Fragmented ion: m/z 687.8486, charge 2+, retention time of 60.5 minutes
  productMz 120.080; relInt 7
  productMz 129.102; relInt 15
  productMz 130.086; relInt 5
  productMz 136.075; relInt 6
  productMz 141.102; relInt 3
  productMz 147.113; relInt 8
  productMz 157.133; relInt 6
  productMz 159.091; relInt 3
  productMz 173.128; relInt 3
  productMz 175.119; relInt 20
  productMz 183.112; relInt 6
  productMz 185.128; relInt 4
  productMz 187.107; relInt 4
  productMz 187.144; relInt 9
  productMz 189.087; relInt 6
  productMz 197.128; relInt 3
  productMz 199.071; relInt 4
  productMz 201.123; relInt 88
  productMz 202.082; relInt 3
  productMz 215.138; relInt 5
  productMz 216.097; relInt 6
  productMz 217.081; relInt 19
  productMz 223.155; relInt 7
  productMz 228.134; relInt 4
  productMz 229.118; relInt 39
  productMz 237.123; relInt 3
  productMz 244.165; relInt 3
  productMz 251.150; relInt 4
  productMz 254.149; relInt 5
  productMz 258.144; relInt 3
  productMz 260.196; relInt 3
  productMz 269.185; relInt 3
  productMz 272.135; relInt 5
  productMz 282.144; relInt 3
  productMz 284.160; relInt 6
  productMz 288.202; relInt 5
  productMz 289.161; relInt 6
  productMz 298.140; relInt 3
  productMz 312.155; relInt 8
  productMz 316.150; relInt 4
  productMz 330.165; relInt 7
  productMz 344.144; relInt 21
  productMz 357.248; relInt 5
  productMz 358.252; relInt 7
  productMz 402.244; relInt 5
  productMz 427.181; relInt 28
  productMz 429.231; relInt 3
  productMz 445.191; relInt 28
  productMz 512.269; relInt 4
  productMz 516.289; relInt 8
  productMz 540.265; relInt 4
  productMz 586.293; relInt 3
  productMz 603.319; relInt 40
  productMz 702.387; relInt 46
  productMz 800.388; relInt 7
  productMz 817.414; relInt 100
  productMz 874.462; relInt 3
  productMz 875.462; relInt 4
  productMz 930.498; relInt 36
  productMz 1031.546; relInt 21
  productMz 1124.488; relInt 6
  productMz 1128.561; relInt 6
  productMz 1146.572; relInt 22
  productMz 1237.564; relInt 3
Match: DLDTIDVSNLNR
Probability correct: 99%
Other possibilities: n/a
Formula: C56H95N17O23 | Error: +2.9 ppm | Share of listed intensity explained: 80% | Cleavages seen: 10 of 11 | Protein match: SUMO-activating enzyme subunit 2 (UBA2, Q9UBT2) | Location: 48-59 | Protein's organism: Homo sapiens | Observed mass: 1373.683 Da
Labelled peaks: 175.119 = y1, 187.107 = internal-VS, 187.144 = internal-TI-28, 189.087 = internal-DT-28, 197.128 = internal-TI-18, 199.071 = internal-DT-18, 201.123 = a2, 202.082 = internal-SN, 215.138 = internal-TI, 217.081 = internal-DT, 228.134 = internal-NL, 229.118 = b2, 272.135 = y2-17, 289.161 = y2, 312.155 = internal-LDT-18, 316.150 = a3, 330.165 = internal-LDT, 344.144 = b3, 402.244 = y3, 427.181 = b4-18, 429.231 = internal-TIDV, 445.191 = b4, 516.289 = y4, 540.265 = b5-18, 586.293 = y5-17, 603.319 = y5, 702.387 = y6, 800.388 = y7-17, 817.414 = y7, 930.498 = y8, 1031.546 = y9, 1128.561 = y10-18, 1146.572 = y10

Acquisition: The sample was taken from Homo sapiens. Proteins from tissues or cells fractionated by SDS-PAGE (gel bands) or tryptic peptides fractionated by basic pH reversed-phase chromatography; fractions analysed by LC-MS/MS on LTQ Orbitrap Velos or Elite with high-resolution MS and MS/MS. Recorded for this sample: clinical group: histologically normal; time: fetal; material: liver; extract: basic reversed-phase peptide fractionation; method: basic reversed-phase fractionation, LTQ Orbitrap Elite; fraction: 22. MS/MS fragmentation: HCD.